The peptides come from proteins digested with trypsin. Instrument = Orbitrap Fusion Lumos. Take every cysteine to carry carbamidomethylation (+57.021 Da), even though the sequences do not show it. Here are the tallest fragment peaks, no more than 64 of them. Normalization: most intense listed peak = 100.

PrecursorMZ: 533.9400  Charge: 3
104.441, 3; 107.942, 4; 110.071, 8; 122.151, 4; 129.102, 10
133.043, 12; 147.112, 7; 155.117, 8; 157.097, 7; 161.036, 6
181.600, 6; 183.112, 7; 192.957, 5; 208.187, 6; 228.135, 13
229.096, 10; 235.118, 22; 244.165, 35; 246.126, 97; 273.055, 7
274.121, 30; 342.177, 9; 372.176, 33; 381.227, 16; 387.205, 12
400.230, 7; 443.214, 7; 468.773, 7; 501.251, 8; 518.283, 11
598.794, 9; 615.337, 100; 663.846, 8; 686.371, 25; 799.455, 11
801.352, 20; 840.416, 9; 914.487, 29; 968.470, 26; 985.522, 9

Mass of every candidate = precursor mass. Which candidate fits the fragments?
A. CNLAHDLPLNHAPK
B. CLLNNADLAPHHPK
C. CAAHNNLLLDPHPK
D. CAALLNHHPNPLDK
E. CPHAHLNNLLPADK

Choose B, CLLNNADLAPHHPK.

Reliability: almost certain
Peaks accounted for: 110.071 [imm(H)], 129.102 [y1-H2O], 133.043 [a1], 147.112 [y1], 228.135 [internal-LN], 235.118 [internal-PH], 244.165 [y2], 246.126 [a2], 274.121 [b2], 342.177 [internal-LNN], 372.176 [internal-PHH], 381.227 [y3], 387.205 [b3], 400.230 [y7++], 443.214 [internal-APHH], 501.251 [b4], 518.283 [y4], 598.794 [y11-NH3++], 615.337 [y5], 663.846 [y12++], 686.371 [y6], 799.455 [y7], 801.352 [b7], 914.487 [y8], 985.522 [y9]